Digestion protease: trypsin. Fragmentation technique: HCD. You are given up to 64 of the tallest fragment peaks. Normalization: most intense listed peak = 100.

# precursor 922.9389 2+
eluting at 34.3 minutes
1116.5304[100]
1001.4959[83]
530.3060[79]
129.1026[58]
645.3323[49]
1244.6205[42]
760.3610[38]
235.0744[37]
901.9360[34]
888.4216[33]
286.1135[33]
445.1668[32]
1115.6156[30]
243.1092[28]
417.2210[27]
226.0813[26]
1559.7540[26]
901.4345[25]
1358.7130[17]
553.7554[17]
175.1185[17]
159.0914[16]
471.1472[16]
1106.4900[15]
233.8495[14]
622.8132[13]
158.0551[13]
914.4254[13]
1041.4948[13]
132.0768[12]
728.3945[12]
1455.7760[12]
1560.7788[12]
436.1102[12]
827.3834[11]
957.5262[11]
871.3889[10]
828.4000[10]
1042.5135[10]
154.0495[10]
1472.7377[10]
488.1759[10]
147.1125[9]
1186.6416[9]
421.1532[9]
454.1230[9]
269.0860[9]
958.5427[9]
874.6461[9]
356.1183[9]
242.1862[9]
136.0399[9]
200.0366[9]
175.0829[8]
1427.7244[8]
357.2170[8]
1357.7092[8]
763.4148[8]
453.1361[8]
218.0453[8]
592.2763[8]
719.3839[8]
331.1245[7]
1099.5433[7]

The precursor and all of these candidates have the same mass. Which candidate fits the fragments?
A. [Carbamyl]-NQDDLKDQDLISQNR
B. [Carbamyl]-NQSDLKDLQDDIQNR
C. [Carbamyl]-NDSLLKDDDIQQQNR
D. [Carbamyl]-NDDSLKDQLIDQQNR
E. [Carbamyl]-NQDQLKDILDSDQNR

Candidate B: [Carbamyl]-NQSDLKDLQDDIQNR.

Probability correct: 99%
Fragment ions:
* 158.06 = b1
* 175.12 = y1
* 242.19 = int LK
* 243.11 = int QN
* 269.09 = b2-NH3
* 286.11 = b2
* 331.12 = int QSD
* 356.12 = b3-NH3
* 417.22 = y3
* 471.15 = b4-NH3
* 488.18 = b4
* 530.31 = y4
* 592.28 = b10-NH3++
* 622.81 = y10++
* 645.33 = y5
* 760.36 = y6
* 827.38 = b14-NH3++
* 871.39 = y7-NH3
* 888.42 = y7
* 914.43 = precursor-NH3++
* 1001.50 = y8
* 1116.53 = y9
* 1244.62 = y10
* 1357.71 = y11
* 1472.74 = y12
* 1559.75 = y13